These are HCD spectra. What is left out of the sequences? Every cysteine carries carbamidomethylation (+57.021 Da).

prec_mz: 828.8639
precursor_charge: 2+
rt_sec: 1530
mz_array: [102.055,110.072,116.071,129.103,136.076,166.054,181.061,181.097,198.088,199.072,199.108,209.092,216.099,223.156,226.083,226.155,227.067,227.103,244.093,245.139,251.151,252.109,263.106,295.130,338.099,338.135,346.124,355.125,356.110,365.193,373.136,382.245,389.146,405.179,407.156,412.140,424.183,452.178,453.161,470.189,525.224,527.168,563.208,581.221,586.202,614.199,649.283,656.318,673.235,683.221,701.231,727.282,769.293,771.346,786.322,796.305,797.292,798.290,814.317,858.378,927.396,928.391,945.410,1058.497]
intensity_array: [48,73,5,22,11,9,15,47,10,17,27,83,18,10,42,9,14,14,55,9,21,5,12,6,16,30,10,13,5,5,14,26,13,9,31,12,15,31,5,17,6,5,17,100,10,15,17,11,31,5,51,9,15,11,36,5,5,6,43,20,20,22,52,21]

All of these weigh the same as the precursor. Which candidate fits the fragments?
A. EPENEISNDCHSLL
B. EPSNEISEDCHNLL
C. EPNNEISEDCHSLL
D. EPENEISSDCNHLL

D.

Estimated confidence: very strong
Fragment assignments:
102.055: a1
110.072: imm H
199.108: a2
209.092: b2-18
216.099: int(EN-28)
223.156: int(HL-28)
226.083: int(EN-18)
227.103: b2
244.093: int(EN)
251.151: int(HL)
252.109: int(NH)
338.135: b3-18
355.125: int(ENE-18)
365.193: int(NHL)
373.136: int(ENE)
382.245: y3
412.140: int(CNH)
452.178: b4-18
453.161: b4-17
470.189: b4
525.224: int(CNHL)
527.168: int(DCNH)
581.221: b5-18
656.318: y5
771.346: y6
858.378: y7
927.396: y8-18
928.391: y8-17
945.410: y8
1058.497: y9